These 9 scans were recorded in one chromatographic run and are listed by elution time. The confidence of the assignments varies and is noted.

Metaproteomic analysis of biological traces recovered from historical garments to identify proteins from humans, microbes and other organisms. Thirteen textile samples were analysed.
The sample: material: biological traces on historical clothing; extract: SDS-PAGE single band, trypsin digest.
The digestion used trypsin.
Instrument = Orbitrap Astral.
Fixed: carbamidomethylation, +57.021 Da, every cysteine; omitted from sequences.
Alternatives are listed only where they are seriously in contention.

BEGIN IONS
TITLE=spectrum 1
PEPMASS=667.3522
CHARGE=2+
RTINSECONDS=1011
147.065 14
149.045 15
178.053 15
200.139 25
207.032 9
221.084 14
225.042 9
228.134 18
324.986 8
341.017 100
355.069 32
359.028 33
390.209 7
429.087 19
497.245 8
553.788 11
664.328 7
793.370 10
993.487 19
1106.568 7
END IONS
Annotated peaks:
ion	m/z
a2	200.139
b2	228.134
y3	390.209
y8++	497.245
y9++	553.788
y5	664.328
y6	793.370
y8	993.487
y9	1106.568
Sequence: NLLSLEHHTNR
How sure: 99%
Formula: C56H92N20O18 | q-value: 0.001

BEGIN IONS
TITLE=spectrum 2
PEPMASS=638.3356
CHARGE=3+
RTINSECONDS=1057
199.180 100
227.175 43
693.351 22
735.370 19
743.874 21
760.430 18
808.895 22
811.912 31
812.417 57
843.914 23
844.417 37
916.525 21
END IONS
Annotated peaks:
ion	m/z
a2	199.180
b2	227.175
y15++	693.351
y16++	743.874
y8	760.430
y18-CH4SO++	811.912
y18-CH4SO++ iso1	812.417
y18++	843.914
y18++ iso1	844.417
y10	916.525
Sequence: LIAETGAGM[+15.9949]HGVATATVAAR
How sure: 45%
Other candidates: IIAETGAGM[+15.9949]HGVATATVAAR (45%)
These differ only by I and L, which have the same mass.

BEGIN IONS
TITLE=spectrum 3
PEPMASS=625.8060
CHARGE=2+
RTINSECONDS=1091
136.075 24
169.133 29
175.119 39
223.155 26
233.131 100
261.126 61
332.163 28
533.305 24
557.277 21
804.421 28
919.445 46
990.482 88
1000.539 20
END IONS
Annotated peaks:
ion	m/z
y1	175.119
a2	233.131
b2	261.126
b3	332.163
y5	533.305
y8	804.421
y9	919.445
y10	990.482
Sequence: M[+15.9949]IADGDVSSAIR
How sure: 90%
Formula: C50H87N15O20S | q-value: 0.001

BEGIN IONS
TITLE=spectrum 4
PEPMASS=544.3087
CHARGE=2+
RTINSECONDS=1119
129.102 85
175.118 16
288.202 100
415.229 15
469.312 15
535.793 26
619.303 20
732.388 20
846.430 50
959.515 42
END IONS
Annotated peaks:
ion	m/z
y1	175.118
y2	288.202
b4	469.312
p-NH3++	535.793
y5	619.303
y6	732.388
y7	846.430
y8	959.515
Sequence: KINIDTDLR
How sure: 99%
Formula: C46H82N14O16 | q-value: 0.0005

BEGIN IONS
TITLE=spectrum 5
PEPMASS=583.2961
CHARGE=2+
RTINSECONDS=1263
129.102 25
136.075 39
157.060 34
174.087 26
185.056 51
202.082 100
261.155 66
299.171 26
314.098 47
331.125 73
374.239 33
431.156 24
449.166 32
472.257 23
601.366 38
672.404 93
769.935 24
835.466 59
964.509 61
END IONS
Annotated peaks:
ion	m/z
y1-H2O	129.102
Imm-Y	136.075
a2	174.087
b2-NH3	185.056
b2	202.082
y3	261.155
int ANL	299.171
b3-NH3	314.098
b3	331.125
y4	374.239
y6	601.366
y7	672.404
y8	835.466
y9	964.509
Sequence: SNEYANLIGGK
How sure: 99%
Formula: C50H80N14O18 | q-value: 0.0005

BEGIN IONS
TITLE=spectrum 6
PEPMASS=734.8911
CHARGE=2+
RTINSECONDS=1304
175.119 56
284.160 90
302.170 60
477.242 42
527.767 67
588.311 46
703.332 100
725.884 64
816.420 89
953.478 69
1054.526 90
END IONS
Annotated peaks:
ion	m/z
y1	175.119
b3-H2O	284.160
b3	302.170
y8++	477.242
y9++	527.767
y5	588.311
y6	703.332
p-H2O++	725.884
y7	816.420
y8	953.478
y9	1054.526
Sequence: TSLITHLDNVAER
How sure: 99%
Formula: C62H105N19O22 | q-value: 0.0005

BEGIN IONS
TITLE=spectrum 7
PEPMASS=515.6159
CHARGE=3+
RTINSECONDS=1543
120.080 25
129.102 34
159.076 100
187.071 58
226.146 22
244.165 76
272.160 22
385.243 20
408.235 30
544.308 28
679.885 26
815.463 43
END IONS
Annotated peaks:
ion	m/z
Imm-F	120.080
y1-H2O	129.102
a2	159.076
b2	187.071
y2	244.165
y7++	408.235
y13++	679.885
y7	815.463
Sequence: DAGSATKVPDLFVPK
How sure: 60%

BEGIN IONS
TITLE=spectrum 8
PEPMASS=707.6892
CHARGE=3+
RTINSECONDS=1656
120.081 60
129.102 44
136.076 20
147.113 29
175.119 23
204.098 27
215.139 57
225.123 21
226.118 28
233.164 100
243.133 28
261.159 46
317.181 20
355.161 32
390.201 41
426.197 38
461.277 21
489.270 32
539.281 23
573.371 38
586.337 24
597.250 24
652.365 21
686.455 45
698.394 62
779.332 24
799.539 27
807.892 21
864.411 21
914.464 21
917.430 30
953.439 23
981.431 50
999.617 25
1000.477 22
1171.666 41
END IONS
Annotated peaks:
ion	m/z
Imm-F	120.081
y1-H2O	129.102
y1	147.113
a2	233.164
b2	261.159
int PQE	355.161
b3	390.201
int PQEA	426.197
a4	461.277
b4	489.270
int PQEAL	539.281
int PQEALI	652.365
y6	779.332
y14-H2O++	807.892
b8	914.464
y8-CH4SO	917.430
y8	981.431
Sequence: FLEVPQEALITTM[+15.9949]QDNQK
How sure: 90%
Formula: C92H149N23O32S | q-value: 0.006

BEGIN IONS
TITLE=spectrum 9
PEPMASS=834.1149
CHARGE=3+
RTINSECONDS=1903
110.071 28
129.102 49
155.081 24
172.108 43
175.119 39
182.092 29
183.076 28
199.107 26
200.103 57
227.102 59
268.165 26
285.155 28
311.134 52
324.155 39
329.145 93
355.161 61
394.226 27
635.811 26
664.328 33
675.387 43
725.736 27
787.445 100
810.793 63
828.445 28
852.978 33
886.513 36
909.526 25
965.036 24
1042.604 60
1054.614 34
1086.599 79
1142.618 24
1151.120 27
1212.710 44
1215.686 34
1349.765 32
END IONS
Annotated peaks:
ion	m/z
Imm-H	110.071
a2	172.108
y1	175.119
b2-H2O	182.092
b2-NH3	183.076
int EP-CO	199.107
b2	200.103
int EP	227.102
int AAAA	285.155
b3-H2O	311.134
b3	329.145
int PEQ	355.161
y7++	394.226
b13-H2O++	635.811
b14-H2O++	664.328
y13++	675.387
y7	787.445
p-NH3+++	828.445
y18++	852.978
y8	886.513
y19++	909.526
y20-NH3++	965.036
y10	1042.604
y22++	1086.599
y23++	1151.120
y12	1212.710
y13	1349.765
Sequence: QAEPEQLAAAAAHGLGVVPFSPLAR
How sure: 90%
Formula: C112H178N32O33 | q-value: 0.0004